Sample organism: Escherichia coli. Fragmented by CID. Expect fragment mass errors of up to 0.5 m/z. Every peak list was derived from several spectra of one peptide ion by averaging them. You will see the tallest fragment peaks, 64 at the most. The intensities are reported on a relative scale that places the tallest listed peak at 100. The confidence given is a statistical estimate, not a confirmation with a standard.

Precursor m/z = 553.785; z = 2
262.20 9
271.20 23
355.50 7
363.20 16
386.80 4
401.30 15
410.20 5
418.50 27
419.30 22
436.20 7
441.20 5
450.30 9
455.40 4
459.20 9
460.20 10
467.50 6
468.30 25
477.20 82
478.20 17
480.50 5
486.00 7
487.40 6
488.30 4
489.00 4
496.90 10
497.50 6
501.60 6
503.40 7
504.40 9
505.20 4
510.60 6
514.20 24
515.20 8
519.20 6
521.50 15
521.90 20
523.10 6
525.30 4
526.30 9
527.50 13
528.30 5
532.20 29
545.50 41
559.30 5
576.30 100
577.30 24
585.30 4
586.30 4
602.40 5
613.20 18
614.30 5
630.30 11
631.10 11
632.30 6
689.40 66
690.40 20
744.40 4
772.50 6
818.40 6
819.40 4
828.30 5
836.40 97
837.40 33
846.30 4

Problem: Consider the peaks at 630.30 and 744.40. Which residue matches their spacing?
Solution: They sit 114.10 apart, and that matches asparagine (N) (residue mass 114.04).

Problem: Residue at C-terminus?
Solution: R (arginine).

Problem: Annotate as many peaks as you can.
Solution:
262.20 y2
363.20 y3
477.20 y4
576.30 y5
689.40 y6
836.40 y7
468.30 y8^2
496.90 y9^2
271.20 b3
630.30 b6
744.40 b7
460.20 y4-NH3
559.30 y5-NH3
818.40 y7-H2O
514.20 b5-NH3
613.20 b6-NH3
828.30 b8-NH3
459.20 y4-H2O or y8-H2O^2
478.20 y4 isotope
515.20 b5-NH3 isotope
577.30 y5 isotope
614.30 b6-NH3 isotope
690.40 y6 isotope
837.40 y7 isotope

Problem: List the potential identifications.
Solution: NGVM[+15.9949]IVNTSR (0.99)

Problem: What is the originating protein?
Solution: D-lactate dehydrogenase (ldhA, P52643), residues 225 to 234.

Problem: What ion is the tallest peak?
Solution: The peak at m/z 576.30 is the ion y5, which here means the last 5 residues (VNTSR), charge 1+.